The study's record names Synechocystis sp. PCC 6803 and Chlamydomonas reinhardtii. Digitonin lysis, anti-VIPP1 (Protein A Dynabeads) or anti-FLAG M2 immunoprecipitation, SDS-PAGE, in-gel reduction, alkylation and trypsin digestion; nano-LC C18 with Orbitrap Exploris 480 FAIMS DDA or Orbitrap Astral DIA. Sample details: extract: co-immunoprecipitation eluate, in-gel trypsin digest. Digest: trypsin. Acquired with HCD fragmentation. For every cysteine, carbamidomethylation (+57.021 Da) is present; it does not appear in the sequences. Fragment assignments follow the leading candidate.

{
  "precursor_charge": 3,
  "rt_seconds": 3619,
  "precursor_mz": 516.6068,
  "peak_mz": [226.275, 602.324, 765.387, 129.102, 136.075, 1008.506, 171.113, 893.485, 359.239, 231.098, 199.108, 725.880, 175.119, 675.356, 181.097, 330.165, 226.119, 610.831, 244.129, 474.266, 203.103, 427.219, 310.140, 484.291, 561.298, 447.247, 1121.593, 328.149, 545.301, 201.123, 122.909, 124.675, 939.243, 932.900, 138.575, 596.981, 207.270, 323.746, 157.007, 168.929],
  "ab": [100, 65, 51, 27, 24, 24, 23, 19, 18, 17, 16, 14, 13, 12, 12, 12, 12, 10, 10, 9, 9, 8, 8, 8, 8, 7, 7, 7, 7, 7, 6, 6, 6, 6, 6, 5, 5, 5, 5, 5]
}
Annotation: imm Y (136.08), a2 (171.11), y1 (175.12), b2-H2O (181.10), b2 (199.11), TE-CO internal (203.10), TE internal (231.10), DK internal (244.13), b3-H2O (310.14), b3 (328.15), TEV internal (330.17), y3 (359.24), b4 (427.22), y8++ (447.25), y4 (474.27), y5 (545.30), y10++ (561.30), y6 (602.32), y11++ (610.83), y12++ (675.36), y13++ (725.88), y7 (765.39), y8 (893.49), y9 (1008.51), y10 (1121.59)
Plausible peptides:
* PTEVLDKYGADALR	0.99
Mods: none; Theoretical neutral mass: 1546.7991 Da; Precursor mass error: -0.4 ppm; Bond coverage: 12 of 13; Protein match: isoleucine--tRNA ligase (CHLRE_16g651750v5, A8J9F3); Position in protein: 635-648; Measured neutral mass: 1546.799 Da; Specificity: one end was not made by the enzyme